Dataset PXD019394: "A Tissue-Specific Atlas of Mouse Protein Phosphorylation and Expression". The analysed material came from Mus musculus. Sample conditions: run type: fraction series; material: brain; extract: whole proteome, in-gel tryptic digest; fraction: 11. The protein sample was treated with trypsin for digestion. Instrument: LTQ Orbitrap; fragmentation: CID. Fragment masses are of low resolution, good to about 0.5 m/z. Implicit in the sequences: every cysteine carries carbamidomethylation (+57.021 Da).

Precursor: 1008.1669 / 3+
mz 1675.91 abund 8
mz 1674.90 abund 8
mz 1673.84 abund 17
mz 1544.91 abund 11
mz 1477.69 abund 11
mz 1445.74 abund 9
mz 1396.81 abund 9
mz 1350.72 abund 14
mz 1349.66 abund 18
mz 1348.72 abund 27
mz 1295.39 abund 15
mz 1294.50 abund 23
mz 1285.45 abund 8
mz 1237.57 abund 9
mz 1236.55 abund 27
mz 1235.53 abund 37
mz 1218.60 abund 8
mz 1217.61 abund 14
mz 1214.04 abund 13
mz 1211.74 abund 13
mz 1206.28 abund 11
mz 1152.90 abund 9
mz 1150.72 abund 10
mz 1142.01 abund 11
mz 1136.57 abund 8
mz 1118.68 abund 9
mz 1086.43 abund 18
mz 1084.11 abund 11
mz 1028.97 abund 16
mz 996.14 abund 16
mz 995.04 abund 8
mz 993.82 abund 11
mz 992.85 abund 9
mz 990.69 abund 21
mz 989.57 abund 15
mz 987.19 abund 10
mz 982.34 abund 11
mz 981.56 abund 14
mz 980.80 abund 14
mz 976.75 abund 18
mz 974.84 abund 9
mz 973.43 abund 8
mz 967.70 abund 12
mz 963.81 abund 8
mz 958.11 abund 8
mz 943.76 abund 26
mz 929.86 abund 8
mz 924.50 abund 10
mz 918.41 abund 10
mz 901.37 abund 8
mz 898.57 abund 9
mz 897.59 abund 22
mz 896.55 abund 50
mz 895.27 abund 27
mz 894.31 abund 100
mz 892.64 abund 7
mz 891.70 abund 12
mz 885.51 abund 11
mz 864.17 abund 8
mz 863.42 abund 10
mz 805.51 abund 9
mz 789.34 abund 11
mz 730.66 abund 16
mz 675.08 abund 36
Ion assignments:
- 896.55: y8
- 1348.72: y12
- 675.08: y12^2+
- 1477.69: y13
- 789.34: y14^2+
- 894.31: y16^2+
- 943.76: y17^2+
- 1028.97: y19^2+
- 1086.43: y20^2+
- 1214.04: y22^2+
- 1294.50: y23^2+
- 863.42: y23^3+
- 1136.57: b10
- 1235.53: b11
- 1445.74: b13
- 1544.91: b14
- 1673.84: b15
- 1217.61: b11-H2O
- 897.59: y8 isotope
- 1236.55: b11 isotope
- 1349.66: y12 isotope
- 1674.90: b15 isotope
Best match: YASICQQN(deam)GIVPIVEPEILPDGDHDLK via the M+1 peak
Certainty: 0.85
Mods: deamidation on N8
Molecular formula: C133H209N33O45S
Theoretical neutral mass: 3020.4801 Da
Cleavages seen: 10 of 26